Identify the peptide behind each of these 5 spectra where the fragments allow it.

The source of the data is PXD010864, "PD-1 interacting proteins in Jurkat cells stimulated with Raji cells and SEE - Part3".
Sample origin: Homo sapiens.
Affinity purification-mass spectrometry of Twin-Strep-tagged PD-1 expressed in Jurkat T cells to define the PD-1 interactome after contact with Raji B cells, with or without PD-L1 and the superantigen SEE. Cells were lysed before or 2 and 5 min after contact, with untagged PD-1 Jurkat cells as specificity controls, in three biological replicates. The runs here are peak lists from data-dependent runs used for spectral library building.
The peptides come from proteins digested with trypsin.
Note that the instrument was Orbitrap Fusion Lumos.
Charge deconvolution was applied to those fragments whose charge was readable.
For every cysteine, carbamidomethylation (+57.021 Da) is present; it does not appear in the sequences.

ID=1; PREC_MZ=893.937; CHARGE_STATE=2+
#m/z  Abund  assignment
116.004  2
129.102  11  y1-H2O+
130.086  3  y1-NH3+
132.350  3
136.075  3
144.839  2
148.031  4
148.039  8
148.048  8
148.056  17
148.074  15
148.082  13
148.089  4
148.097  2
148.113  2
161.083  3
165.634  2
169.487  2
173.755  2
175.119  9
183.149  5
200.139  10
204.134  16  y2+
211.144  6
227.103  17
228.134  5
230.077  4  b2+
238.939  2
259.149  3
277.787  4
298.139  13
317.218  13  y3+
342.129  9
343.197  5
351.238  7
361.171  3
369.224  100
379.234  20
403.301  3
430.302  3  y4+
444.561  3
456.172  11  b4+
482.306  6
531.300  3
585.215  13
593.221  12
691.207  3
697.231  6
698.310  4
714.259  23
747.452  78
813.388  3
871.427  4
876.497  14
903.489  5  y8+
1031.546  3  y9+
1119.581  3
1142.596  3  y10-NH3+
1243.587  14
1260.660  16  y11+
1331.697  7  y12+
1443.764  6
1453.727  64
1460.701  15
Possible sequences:
1. DNPEATQQMNDLIIGK | 0.90

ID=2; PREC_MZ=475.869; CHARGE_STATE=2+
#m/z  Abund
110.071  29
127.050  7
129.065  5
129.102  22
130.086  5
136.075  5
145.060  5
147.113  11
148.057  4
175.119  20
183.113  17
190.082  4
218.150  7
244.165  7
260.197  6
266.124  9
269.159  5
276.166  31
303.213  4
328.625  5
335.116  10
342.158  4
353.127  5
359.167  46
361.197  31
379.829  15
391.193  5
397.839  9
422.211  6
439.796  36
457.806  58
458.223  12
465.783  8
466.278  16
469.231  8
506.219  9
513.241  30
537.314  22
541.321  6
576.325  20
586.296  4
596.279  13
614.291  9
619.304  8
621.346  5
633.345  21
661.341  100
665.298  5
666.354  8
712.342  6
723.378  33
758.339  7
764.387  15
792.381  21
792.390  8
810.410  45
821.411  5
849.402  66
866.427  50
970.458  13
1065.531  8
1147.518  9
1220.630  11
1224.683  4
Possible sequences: no peptide assigned

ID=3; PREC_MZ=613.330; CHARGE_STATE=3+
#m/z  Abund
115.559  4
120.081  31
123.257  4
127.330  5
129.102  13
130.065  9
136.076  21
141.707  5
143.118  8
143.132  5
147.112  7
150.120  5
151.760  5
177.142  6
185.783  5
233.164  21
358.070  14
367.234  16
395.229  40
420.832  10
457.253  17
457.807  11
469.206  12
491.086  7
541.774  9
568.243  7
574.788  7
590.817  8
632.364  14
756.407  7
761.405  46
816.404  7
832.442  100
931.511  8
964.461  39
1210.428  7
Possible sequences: no peptide assigned

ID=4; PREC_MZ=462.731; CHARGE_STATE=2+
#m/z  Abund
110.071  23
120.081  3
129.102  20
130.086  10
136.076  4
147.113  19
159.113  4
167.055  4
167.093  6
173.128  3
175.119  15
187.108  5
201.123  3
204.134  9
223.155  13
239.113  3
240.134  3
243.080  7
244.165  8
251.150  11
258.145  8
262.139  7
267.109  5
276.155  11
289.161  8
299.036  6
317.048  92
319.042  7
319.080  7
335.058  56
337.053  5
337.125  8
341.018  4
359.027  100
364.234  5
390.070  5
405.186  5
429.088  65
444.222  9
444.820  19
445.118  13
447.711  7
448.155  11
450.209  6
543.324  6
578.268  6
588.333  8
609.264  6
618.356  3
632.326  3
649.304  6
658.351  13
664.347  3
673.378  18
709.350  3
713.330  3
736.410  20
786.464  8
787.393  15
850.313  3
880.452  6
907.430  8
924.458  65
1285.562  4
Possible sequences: not identified

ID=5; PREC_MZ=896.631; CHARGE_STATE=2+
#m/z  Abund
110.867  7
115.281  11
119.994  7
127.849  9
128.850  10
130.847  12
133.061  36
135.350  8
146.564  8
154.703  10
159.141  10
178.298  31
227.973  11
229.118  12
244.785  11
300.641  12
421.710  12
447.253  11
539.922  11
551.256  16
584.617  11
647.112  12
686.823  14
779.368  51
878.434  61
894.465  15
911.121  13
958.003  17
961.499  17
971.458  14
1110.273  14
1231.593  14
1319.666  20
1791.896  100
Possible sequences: not identified